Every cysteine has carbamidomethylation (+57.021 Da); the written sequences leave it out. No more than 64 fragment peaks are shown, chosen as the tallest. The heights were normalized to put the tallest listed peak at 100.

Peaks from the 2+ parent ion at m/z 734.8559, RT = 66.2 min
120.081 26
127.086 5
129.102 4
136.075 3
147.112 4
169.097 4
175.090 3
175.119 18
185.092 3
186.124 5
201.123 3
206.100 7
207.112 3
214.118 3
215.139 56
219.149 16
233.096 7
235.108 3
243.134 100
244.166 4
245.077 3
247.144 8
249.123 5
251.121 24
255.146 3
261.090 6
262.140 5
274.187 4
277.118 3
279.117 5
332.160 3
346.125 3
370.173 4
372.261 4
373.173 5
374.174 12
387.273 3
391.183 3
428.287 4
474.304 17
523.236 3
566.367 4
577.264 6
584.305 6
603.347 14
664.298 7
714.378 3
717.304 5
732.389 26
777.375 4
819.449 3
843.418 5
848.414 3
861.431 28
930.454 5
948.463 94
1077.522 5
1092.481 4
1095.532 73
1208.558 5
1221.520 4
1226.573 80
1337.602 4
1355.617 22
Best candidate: IEMFSEEESLVR [firm]
Mods: none
Formula: C63H101N15O23S
Backbone bonds with an ion: 11 of 11
Protein match: FERM and PDZ domain-containing protein 4 (FRMPD4, Q14CM0)
Residues: 470-481
Organism: Homo sapiens
Measured neutral mass: 1467.697 Da
Order taken from the database: none
Peak labels:
120.081 26 Imm-F
127.086 5 n/a
129.102 4 n/a
136.075 3 n/a
147.112 4 n/a
169.097 4 n/a
175.090 3 n/a
175.119 18 y1
185.092 3 n/a
186.124 5 n/a
201.123 3 internal-SL
206.100 7 n/a
207.112 3 internal-FS-CO
214.118 3 n/a
215.139 56 a2
219.149 16 n/a
233.096 7 internal-EM-CO
235.108 3 internal-FS
243.134 100 b2
244.166 4 n/a
245.077 3 n/a
247.144 8 n/a
249.123 5 n/a
251.121 24 internal-MF-CO
255.146 3 n/a
261.090 6 internal-EM
262.140 5 n/a
274.187 4 y2
277.118 3 n/a
279.117 5 internal-MF
332.160 3 n/a
346.125 3 internal-SEE
370.173 4 n/a
372.261 4 n/a
373.173 5 n/a
374.174 12 b3
387.273 3 y3
391.183 3 n/a
428.287 4 n/a
474.304 17 y4
523.236 3 n/a
566.367 4 n/a
577.264 6 n/a
584.305 6 n/a
603.347 14 y5
664.298 7 n/a
714.378 3 y6-H2O
717.304 5 n/a
732.389 26 y6
777.375 4 n/a
819.449 3 n/a
843.418 5 y7-H2O
848.414 3 n/a
861.431 28 y7
930.454 5 y8-H2O
948.463 94 y8
1077.522 5 y9-H2O
1092.481 4 n/a
1095.532 73 y9
1208.558 5 y10-H2O
1221.520 4 n/a
1226.573 80 y10
1337.602 4 y11-H2O
1355.617 22 y11

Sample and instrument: The sample under study is from Homo sapiens. Sample details: clinical group: histologically normal; time: adult; material: retina; extract: basic reversed-phase peptide fractionation; method: basic reversed-phase fractionation, LTQ Orbitrap Elite; fraction: 03. Proteins were digested with trypsin. Dissociation method: HCD.